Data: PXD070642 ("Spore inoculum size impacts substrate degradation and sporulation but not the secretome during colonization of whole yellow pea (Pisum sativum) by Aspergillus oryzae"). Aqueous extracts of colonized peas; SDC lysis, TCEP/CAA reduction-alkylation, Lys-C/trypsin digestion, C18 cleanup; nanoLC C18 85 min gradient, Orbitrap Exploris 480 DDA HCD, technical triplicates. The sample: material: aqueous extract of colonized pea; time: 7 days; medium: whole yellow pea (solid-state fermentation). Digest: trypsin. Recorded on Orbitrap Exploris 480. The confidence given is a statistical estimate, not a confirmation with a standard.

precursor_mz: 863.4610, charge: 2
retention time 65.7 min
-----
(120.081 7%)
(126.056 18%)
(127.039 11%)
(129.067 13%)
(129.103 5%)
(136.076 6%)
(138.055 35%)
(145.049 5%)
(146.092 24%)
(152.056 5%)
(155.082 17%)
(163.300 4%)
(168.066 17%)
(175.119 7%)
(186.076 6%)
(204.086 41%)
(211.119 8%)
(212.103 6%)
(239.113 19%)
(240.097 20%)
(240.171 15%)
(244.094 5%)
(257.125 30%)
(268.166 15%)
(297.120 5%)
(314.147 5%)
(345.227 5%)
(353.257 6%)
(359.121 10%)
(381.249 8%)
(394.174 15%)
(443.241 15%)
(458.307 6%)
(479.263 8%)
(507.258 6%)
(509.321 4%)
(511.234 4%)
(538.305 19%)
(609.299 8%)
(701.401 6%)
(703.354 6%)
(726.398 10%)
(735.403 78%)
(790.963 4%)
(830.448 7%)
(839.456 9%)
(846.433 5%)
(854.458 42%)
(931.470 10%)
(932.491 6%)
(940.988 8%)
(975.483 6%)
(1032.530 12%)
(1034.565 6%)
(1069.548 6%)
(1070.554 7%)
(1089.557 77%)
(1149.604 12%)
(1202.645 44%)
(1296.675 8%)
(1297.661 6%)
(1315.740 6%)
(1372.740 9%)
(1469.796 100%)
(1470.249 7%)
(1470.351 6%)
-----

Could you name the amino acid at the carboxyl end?
Arginine, i.e. R.

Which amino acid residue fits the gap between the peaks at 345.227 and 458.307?
Gap 113.080: leucine or isoleucine (L/I), residue mass 113.084.

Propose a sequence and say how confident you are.
QQPGLLGTTENELGLR (confident)

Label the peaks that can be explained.
- 155.082: int(PG)
- 175.119: y_1
- 239.113: b_2-H2O
- 240.097: b_2-NH3
- 244.094: int(EN)
- 257.125: b_2
- 268.166: int(PGL)
- 345.227: y_3
- 381.249: int(PGLL)
- 394.174: b_4-NH3
- 458.307: y_4
- 507.258: b_5-NH3
- 701.401: y_6
- 726.398: y_14-H2O^2+
- 735.403: y_14^2+
- 830.448: y_7
- 854.458: precursor-H2O^2+
- 931.470: y_8
- 1032.530: y_9
- 1089.557: y_10
- 1202.645: y_11
- 1315.740: y_12
- 1372.740: y_13
- 1469.796: y_14

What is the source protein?
Formate dehydrogenase (AO090701000046, Q2U9F8, Aspergillus oryzae), residues 12 to 27.